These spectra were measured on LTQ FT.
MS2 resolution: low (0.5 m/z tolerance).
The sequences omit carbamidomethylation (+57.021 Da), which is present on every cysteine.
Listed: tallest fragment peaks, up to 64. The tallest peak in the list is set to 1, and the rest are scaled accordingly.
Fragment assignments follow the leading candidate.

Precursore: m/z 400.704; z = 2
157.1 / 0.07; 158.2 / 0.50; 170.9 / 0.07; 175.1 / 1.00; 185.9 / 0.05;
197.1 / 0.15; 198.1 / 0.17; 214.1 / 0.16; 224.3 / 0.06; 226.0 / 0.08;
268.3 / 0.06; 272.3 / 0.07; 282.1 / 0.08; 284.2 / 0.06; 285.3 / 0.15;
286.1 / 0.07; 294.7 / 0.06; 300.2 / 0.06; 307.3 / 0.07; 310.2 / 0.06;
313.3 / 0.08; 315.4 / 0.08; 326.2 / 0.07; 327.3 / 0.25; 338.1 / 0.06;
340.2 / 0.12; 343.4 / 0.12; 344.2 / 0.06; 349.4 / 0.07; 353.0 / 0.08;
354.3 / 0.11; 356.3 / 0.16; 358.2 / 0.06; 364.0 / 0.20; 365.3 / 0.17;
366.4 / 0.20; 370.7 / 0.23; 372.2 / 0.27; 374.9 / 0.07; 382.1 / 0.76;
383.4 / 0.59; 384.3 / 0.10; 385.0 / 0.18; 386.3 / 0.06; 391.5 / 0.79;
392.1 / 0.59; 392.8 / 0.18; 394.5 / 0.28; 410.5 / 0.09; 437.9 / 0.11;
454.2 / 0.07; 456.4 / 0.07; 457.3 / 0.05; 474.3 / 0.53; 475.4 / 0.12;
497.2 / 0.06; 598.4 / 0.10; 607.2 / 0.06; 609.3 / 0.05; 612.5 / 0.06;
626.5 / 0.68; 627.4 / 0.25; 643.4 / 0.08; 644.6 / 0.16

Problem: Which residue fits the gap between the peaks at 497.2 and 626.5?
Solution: With a residue mass of 129.0, glutamate (E) matches the gap of 129.3.

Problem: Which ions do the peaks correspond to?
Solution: 175.1 -> y1 +R, 474.3 -> y4 +P(ox)GE, 214.1 -> b2 +RG, 327.3 -> b3 +P(ox), 497.2 -> b5 +P(ox)G, 626.5 -> b6 +E, 456.4 -> y4-H2O, 197.1 -> b2-NH3, 310.2 -> b3-NH3, 609.3 -> b6-NH3, 391.5 -> p-H2O²⁺, 475.4 -> y4 13C, 627.4 -> b6 13C

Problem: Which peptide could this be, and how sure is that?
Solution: RGP(ox)P(ox)GER
Certainty: confident

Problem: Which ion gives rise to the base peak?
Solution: The peak at m/z 175.1 comes from y1, that is, the last residue (R), charge 1+.

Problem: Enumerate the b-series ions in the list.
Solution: b2, b3, b5 and b6.

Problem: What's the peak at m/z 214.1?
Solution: The peak at m/z 214.1 belongs to b2, i.e. the first 2 residues (RG), charge 1+.